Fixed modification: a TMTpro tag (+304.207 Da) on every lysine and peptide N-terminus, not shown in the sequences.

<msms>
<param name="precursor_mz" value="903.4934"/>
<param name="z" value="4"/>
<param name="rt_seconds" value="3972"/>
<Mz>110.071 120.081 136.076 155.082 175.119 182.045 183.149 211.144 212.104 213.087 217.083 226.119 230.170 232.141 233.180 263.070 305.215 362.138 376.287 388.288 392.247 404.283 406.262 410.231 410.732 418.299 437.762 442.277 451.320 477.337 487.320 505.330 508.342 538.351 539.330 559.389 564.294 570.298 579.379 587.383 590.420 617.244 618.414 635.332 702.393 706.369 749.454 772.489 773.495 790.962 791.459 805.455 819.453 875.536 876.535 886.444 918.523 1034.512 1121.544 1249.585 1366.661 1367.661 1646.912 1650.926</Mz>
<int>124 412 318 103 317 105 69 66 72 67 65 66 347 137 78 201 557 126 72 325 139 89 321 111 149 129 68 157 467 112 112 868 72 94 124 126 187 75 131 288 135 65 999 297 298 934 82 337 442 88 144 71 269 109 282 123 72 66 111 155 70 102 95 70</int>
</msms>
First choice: SLPFSENVSAVQKLDFSDTMVQQK - 60%
Neutral mass: 3609.944 Da
Peak labels: 120.081 is imm(F), 305.215 is intact tag, 392.247 is b(1)+, 451.320 is y(1)+, 477.337 is a(2)+, 487.320 is b(2)-H2O+, 505.330 is b(2)+, 579.379 is y(2)+, 749.454 is b(4)+

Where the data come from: The sample derives from Homo sapiens. The sample: strain: LNCaP; material: nuclear lysate. Digestion was done with trypsin. How were the spectra acquired? On Orbitrap Exploris 480, using HCD.